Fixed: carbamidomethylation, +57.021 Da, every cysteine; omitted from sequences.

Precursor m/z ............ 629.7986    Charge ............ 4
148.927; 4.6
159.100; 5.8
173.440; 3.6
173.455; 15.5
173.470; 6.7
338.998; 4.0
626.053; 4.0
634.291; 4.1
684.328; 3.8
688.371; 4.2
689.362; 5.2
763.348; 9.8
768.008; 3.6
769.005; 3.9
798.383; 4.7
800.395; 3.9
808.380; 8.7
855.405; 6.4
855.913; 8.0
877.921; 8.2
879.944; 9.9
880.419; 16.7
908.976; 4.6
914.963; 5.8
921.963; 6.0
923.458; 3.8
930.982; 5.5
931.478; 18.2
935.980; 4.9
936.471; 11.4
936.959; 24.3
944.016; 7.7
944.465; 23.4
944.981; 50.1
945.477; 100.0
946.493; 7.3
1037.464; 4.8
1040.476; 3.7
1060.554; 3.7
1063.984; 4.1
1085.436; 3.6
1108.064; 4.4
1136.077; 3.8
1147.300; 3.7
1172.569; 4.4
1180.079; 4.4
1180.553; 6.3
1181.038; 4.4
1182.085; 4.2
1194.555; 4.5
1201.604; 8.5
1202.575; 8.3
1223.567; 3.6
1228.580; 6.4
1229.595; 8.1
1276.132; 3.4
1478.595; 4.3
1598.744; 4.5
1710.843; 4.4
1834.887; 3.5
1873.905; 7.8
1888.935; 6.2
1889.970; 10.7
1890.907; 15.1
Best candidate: LMENM[Oxidation]RNDISSHPPVEGSYAPR 0.75 or LM[Oxidation]ENMRNDISSHPPVEGSYAPR 0.15
Source protein: Staphylococcal nuclease domain-containing protein 1 (Snd1, Q78PY7)
Residues: 710-731
Fragment ions, assuming the first:
148.927; 4.6 = none
159.100; 5.8 = z1
173.440; 3.6 = none
173.455; 15.5 = none
173.470; 6.7 = none
338.998; 4.0 = none
626.053; 4.0 = none
634.291; 4.1 = none
684.328; 3.8 = z13 2+
688.371; 4.2 = none
689.362; 5.2 = none
763.348; 9.8 = z7
768.008; 3.6 = none
769.005; 3.9 = none
798.383; 4.7 = z15 2+
800.395; 3.9 = none
808.380; 8.7 = c6
855.405; 6.4 = z16 2+
855.913; 8.0 = z16 2+ isotope
877.921; 8.2 = c15 2+
879.944; 9.9 = none
880.419; 16.7 = none
908.976; 4.6 = none
914.963; 5.8 = none
921.963; 6.0 = none
923.458; 3.8 = none
930.982; 5.5 = none
931.478; 18.2 = none
935.980; 4.9 = none
936.471; 11.4 = none
936.959; 24.3 = none
944.016; 7.7 = none
944.465; 23.4 = none
944.981; 50.1 = none
945.477; 100.0 = none
946.493; 7.3 = none
1037.464; 4.8 = none
1040.476; 3.7 = none
1060.554; 3.7 = none
1063.984; 4.1 = z19 2+
1085.436; 3.6 = none
1108.064; 4.4 = none
1136.077; 3.8 = none
1147.300; 3.7 = none
1172.569; 4.4 = none
1180.079; 4.4 = none
1180.553; 6.3 = none
1181.038; 4.4 = none
1182.085; 4.2 = none
1194.555; 4.5 = none
1201.604; 8.5 = none
1202.575; 8.3 = none
1223.567; 3.6 = none
1228.580; 6.4 = none
1229.595; 8.1 = none
1276.132; 3.4 = none
1478.595; 4.3 = none
1598.744; 4.5 = none
1710.843; 4.4 = none
1834.887; 3.5 = none
1873.905; 7.8 = none
1888.935; 6.2 = none
1889.970; 10.7 = none
1890.907; 15.1 = none

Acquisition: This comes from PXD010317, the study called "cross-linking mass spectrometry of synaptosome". Sample from Mus musculus. Synaptosomes/microsomes isolated by sucrose-gradient centrifugation, cross-linked with 1 mM DSSO, reduced, alkylated, Lys-C/trypsin digested, SCX fractionated; C18 reversed-phase LC on Orbitrap with CID-MS2-MS3-ETD-MS2 acquisition. enzyme=trypsin. For these measurements the instrument was LTQ Orbitrap Elite and fragmentation was done by ETD.